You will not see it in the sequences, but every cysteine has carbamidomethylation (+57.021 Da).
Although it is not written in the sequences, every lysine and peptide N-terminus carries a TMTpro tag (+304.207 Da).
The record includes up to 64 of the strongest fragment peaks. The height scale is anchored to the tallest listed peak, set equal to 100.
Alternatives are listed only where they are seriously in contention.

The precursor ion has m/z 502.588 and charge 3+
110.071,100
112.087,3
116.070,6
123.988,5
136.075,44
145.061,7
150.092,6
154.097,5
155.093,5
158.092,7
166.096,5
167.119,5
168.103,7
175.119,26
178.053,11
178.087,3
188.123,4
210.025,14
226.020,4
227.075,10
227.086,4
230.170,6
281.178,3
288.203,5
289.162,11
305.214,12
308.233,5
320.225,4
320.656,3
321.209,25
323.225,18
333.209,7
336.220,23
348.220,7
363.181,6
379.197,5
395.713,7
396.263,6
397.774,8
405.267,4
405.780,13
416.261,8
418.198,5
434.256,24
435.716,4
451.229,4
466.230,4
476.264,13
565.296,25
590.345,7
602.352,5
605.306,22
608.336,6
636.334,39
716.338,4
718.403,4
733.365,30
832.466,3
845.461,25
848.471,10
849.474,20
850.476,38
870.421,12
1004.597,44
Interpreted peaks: 175.12 [y1 +R]; 363.18 [y3 +GM]; 476.26 [y4 +L]; 605.31 [y5 +E]; 733.37 [y6 +Q]; 870.42 [y7 +H]; 435.72 [y7(2+)]; 434.26 [b1 +E]; 565.30 [b2 +M]; 636.33 [b3 +A]; 451.23 [b5(2+) +HQ]; 158.09 [y1-NH3]; 716.34 [y6-NH3]; 608.34 [a3]; 110.07 [immonium H]; 112.09 [immonium R-NH3]; 305.21 [cleaved tag]
Proposed peptide: EMAHQELGMR
How sure: high, 99%
Formula: C56[13C]7H105N17[15N]2O19S2
Theoretical neutral mass: 1504.7451 Da
Explained intensity: 41%
Bonds covered: 8 of 9

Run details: Protease used: trypsin. Recorded on Orbitrap Exploris 480. Note that fragments of known charge are reported as if singly charged.